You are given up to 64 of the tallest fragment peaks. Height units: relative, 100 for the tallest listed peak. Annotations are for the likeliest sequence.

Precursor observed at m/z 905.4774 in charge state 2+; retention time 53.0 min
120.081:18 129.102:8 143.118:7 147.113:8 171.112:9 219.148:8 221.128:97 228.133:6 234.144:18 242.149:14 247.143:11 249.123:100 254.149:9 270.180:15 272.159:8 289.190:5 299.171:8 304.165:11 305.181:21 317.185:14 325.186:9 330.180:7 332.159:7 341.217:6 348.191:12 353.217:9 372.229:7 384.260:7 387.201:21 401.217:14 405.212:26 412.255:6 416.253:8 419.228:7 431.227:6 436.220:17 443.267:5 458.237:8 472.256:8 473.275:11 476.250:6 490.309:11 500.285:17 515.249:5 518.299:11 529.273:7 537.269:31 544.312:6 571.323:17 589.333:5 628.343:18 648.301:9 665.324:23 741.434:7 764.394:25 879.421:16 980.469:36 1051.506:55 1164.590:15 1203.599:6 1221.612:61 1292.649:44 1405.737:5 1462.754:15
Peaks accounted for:
m/z 120.081: imm F
m/z 129.102: y1-H2O
m/z 143.118: internal-GL-CO
m/z 147.113: y1
m/z 171.112: internal-GL
m/z 219.148: internal-FV-CO
m/z 221.128: a2
m/z 228.133: internal-VQ
m/z 234.144: y2
m/z 242.149: internal-GLA
m/z 247.143: internal-FV
m/z 249.123: b2
m/z 270.180: internal-VGL
m/z 299.171: internal-GLAG
m/z 304.165: internal-FVG
m/z 305.181: y3
m/z 330.180: b3-H2O
m/z 341.217: internal-VGLA
m/z 348.191: b3
m/z 387.201: b4-H2O
m/z 405.212: b4
m/z 436.220: y4
m/z 500.285: b5-H2O
m/z 518.299: b5
m/z 537.269: y5
m/z 571.323: b6-H2O
m/z 589.333: b6
m/z 628.343: b7-H2O
m/z 648.301: y6-NH3
m/z 665.324: y6
m/z 741.434: b8-H2O
m/z 764.394: y7
m/z 879.421: y8
m/z 980.469: y9
m/z 1051.506: y10
m/z 1164.590: y11
m/z 1203.599: y12-H2O
m/z 1221.612: y12
m/z 1292.649: y13
m/z 1405.737: y14
m/z 1462.754: y15
Best match: TFVGLAGLATDVQTMASK
Probability: 99%
Monoisotopic mass: 1808.9342 Da | Intensity explained: 83% | Bonds covered: 16 of 17 | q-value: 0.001 | Protein: Proteasome subunit beta (PCOR1329_LOCUS1212, A0ABN9PBW5) | Neutral mass: 1808.940 Da | Order not fixed by the main ion series: T1-F2

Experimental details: The origin of the sample is Prorocentrum donghaiense. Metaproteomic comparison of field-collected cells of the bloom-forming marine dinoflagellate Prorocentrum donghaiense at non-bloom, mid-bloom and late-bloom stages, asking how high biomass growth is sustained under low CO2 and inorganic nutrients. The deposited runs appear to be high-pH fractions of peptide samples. The proteins underwent trypsin digestion. Mass spectrometer Q Exactive HF, fragmentation HCD.